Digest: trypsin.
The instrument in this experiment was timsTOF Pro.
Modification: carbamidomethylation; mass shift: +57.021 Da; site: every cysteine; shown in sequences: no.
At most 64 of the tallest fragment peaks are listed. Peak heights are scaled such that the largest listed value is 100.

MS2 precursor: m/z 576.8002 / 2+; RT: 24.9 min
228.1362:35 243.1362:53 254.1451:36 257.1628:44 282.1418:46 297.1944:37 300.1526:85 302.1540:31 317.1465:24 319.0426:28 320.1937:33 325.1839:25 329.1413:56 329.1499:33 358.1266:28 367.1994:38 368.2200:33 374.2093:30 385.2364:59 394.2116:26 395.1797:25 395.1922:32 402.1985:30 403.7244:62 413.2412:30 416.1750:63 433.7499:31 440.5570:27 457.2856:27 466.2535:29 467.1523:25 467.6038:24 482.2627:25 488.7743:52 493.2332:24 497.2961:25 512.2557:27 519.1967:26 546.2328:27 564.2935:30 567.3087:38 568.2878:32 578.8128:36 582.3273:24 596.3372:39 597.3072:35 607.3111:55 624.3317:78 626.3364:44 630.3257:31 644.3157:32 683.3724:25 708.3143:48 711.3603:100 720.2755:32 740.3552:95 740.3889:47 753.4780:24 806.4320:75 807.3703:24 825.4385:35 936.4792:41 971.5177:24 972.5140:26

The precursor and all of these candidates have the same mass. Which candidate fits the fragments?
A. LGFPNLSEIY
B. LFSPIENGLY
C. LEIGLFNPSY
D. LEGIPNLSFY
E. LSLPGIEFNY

Answer: D (LEGIPNLSFY). b and y ions with a match: 2 for A, 1 for B, 4 for C, 8 for D and 1 for E.

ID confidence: 99%
Peak annotations:
* 243.1362 = b2
* 282.1418 = b3-H2O
* 300.1526 = b3
* 325.1839 = int IPN
* 329.1499 = y2
* 413.2412 = b4
* 416.1750 = y3
* 568.2878 = prec-NH3^2+
* 596.3372 = a6
* 607.3111 = b6-NH3
* 624.3317 = b6
* 740.3552 = y6
* 806.4320 = b8-H2O
* 971.5177 = b9
* 972.5140 = b9 iso1